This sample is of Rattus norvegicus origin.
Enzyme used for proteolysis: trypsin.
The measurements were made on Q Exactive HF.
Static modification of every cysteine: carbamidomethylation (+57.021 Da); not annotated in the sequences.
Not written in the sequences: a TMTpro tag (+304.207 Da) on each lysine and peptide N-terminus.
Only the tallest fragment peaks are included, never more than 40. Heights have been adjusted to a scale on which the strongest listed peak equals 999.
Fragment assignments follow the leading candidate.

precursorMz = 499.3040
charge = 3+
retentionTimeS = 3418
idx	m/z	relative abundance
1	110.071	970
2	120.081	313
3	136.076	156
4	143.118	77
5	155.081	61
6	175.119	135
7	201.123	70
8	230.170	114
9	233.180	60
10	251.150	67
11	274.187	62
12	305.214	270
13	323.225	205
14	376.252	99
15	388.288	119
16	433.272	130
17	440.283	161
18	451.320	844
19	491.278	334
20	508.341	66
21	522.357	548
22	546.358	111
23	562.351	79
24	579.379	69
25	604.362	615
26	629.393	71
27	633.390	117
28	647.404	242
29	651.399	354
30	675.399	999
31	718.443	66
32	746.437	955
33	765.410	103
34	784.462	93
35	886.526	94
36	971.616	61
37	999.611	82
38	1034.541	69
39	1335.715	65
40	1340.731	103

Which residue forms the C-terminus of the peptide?
Lysine, written K.

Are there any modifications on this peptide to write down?
No, nothing to report.

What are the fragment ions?
451.320 y1 | 522.357 y2 | 651.399 y3 | 376.252 b1 | 491.278 b2 | 604.362 b3 | 675.399 b4 | 746.437 b5 | 633.390 y3-H2O | 647.404 a4 | 718.443 a5 | 305.214 cleaved tag

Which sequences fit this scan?
ADLAAVEAK 99%